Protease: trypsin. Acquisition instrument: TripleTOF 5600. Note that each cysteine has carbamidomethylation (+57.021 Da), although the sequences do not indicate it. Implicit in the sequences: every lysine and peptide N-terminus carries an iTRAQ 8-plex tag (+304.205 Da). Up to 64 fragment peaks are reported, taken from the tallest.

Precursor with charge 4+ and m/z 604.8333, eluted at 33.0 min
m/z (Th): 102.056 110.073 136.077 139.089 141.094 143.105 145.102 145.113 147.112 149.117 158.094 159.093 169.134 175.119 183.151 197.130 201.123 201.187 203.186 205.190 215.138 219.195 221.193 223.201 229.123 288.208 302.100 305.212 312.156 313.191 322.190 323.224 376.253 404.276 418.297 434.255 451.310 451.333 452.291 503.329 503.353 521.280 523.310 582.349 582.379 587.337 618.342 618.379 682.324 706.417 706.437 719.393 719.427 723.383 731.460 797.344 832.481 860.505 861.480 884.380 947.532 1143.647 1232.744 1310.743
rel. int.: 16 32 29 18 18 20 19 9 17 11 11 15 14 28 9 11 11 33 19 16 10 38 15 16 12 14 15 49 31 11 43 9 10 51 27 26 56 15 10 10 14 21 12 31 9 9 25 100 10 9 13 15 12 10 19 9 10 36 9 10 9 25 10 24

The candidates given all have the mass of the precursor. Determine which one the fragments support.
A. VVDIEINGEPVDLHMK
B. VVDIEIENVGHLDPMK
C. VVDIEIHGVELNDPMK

A, sequence VVDIEINGEPVDLHMK.

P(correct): 99%
Ion assignments:
102.056  immonium E
110.073  immonium H
305.212  tag ion
312.156  int(PVD)
404.276  b1+
451.310  y1+
503.353  b2+
582.349  y2+
618.379  b3+
719.427  y3+
731.460  b4+
860.505  b5+
947.532  y5+
1143.647  y7+